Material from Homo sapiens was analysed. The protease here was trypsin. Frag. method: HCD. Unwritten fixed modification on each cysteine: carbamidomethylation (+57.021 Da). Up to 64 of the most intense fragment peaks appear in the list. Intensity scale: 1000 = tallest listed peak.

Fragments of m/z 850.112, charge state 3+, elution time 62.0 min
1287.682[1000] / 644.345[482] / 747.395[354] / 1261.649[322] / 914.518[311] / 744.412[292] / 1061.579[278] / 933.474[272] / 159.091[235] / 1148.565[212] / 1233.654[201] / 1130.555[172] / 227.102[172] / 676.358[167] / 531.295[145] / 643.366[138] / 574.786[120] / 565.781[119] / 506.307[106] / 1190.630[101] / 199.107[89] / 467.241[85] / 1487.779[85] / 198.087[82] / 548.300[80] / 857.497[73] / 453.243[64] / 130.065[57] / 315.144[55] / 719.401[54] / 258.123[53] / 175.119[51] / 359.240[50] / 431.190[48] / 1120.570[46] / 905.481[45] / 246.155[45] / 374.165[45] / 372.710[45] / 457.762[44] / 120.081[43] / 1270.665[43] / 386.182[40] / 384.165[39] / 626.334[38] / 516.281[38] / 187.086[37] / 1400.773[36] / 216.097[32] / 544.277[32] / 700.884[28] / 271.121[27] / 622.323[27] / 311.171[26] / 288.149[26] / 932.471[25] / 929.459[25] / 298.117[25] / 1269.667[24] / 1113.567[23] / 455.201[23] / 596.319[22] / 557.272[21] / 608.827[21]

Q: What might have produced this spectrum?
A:
* MRFIQAWQSLPEFGITHFIAR, 99%

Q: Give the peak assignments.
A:
  175.119 y1
  246.155 y2
  359.240 y3
  506.307 y4
  643.366 y5
  744.412 y6
  372.710 y6++
  857.497 y7
  914.518 y8
  457.762 y8++
  1061.579 y9
  531.295 y9++
  1190.630 y10
  1287.682 y11
  644.345 y11++
  1400.773 y12
  700.884 y12++
  288.149 b2
  548.300 b4
  676.358 b5
  747.395 b6
  933.474 b7
  467.241 b7++
  1148.565 b9
  574.786 b9++
  1261.649 b10
  626.334 y5-NH3
  1269.667 y11-H2O
  1270.665 y11-NH3
  271.121 b2-NH3
  1130.555 b9-H2O
  565.781 b9-H2O++
  622.323 b10-H2O++
  719.401 a6
  905.481 a7
  1120.570 a9
  1233.654 a10
  198.087 int QS-H2O
  199.107 int PE-CO
  216.097 int QS
  227.102 int PE
  258.123 int AW
  315.144 int WQ
  386.182 int QAW
  431.190 int PEFG
  544.277 int PEFGI
  120.081 immonium F
  159.091 immonium W